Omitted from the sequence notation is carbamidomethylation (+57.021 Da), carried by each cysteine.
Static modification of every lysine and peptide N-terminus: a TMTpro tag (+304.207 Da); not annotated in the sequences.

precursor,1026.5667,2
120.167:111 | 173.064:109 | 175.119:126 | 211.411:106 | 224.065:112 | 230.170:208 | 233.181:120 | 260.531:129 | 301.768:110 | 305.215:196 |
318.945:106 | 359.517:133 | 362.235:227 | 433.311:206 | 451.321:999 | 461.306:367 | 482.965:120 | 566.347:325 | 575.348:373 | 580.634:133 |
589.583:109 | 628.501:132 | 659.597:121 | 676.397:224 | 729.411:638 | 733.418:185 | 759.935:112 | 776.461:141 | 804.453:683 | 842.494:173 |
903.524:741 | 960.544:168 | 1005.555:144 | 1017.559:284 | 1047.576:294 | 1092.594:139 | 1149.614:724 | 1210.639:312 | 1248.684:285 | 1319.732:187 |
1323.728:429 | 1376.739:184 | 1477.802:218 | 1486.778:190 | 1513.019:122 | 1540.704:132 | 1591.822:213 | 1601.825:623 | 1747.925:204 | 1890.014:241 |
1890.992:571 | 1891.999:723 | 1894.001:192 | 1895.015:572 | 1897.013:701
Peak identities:
- 451.321: y1
- 566.347: y2
- 729.411: y3
- 842.494: y4
- 1005.555: y5
- 1092.594: y6
- 1149.614: y7
- 1248.684: y8
- 1319.732: y9
- 1376.739: y10
- 1477.802: y11
- 1591.822: y12
- 362.235: b1
- 461.306: b2
- 575.348: b3
- 676.397: b4
- 733.418: b5
- 804.453: b6
- 903.524: b7
- 960.544: b8
- 1047.576: b9
- 1210.639: b10
- 1323.728: b11
- 1486.778: b12
- 1601.825: b13
- 433.311: a2
- 776.461: a6
- 1017.559: precursor-18(2+)
- 305.215: cleaved tag
Top candidate: GVNTGAVGSYIYDK, confident
Chemical formula: C80[13C]14H148N18[15N]4O28; Monoisotopic mass: 2051.1185 Da; Precursor mass error: +0.2 ppm; Share of listed intensity explained: 64%; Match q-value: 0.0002; Protein match: Cysteine-rich protein 2 (Crip2, Q9DCT8); Residues: 187-200

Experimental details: Material from Mus musculus was analysed. Conditions of this sample: extract: streptavidin-enriched biotinylated proteins; fraction: fraction 6. For digestion, trypsin was used. Fragmentation was carried out by HCD.